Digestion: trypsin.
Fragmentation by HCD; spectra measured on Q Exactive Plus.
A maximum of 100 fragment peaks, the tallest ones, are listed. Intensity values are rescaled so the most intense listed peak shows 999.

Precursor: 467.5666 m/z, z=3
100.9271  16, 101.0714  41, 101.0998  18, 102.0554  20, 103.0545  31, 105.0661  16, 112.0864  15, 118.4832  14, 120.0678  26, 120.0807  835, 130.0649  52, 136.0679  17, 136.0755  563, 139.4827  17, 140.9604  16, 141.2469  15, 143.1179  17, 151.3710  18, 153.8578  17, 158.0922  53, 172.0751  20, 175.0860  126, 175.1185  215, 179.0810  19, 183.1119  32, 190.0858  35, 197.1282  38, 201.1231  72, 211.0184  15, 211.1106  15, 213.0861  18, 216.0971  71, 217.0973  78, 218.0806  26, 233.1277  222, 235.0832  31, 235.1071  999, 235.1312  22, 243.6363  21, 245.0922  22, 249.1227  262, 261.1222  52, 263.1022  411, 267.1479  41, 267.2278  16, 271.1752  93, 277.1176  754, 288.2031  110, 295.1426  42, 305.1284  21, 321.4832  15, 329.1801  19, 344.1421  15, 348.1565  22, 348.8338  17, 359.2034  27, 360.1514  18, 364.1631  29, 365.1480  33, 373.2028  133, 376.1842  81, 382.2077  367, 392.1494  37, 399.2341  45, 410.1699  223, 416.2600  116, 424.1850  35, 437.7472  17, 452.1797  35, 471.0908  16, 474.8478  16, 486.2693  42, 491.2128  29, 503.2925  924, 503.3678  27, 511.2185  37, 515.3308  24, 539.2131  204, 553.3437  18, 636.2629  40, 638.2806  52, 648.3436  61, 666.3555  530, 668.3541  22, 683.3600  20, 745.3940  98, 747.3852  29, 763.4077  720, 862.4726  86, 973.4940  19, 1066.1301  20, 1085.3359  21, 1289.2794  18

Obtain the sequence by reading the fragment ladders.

Precursor m/z 467.5666 at 3+ works out to 1399.678 Da neutral mass.

The y-ion series, read from the C-terminus, with a start of 19.018 (water plus a proton):
y1 175.1185: +156.1007 = R
y2 288.2031: +113.0846 = L/I
y3 416.2600: +128.0569 = Q
y4 503.2925: +87.0325 = S
y5 666.3555: +163.0630 = Y
y6 763.4077: +97.0522 = P
y7 862.4726: +99.0649 = V
Subtract the last y ion from the whole peptide (MH+): 538.21 = a gap (residues unknown)

The b series is read from the N-terminus and starts from a proton (1.007):
b2 263.1022: +262.0949 = a gap, perhaps D + F, or M + M
b3 410.1699: +147.0677 = F
b4 539.2131: +129.0432 = E
b5 638.2806: +99.0675 = V

What the steps support is [262.0949]FEVPYSQLR; they leave the rest open. L stands for leucine or isoleucine, which have the same mass.

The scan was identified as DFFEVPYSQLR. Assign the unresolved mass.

262.0949 = DF (calculated 262.095)
Calculated mass 1399.677 Da; observed 1399.678 Da.

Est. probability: 0.99
Matched peaks: 235.11 a2 | 503.29 y4 | 120.08 immonium F | 277.12 FE internal | 763.41 y6 | 136.08 immonium Y | 666.36 y5 | 263.10 b2 | 382.21 y6^2 | 249.12 FE-CO internal | 410.17 b3 | 233.13 PY-CO internal | 175.12 y1 | 539.21 b4 | 373.20 y6-H2O^2 | 416.26 y3 | 288.20 y2 | 745.39 y6-H2O | 271.18 y2-NH3 | 862.47 y7 | 376.18 FEV internal | 216.10 SQ internal | 648.34 y5-H2O | 158.09 y1-NH3 | 261.12 PY internal | 638.28 b5 | 399.23 y3-NH3 | 486.27 y4-NH3 | 295.14 FF internal | 101.07 immonium Q | 267.15 FF-CO internal | 197.13 VP internal | 511.22 a4 | 424.19 FFE internal | 245.09 b2-H2O | 348.16 PYS internal | 243.64 y4-NH3^2 | 102.06 immonium E | 329.18 SQL internal | 112.09 immonium R-NH3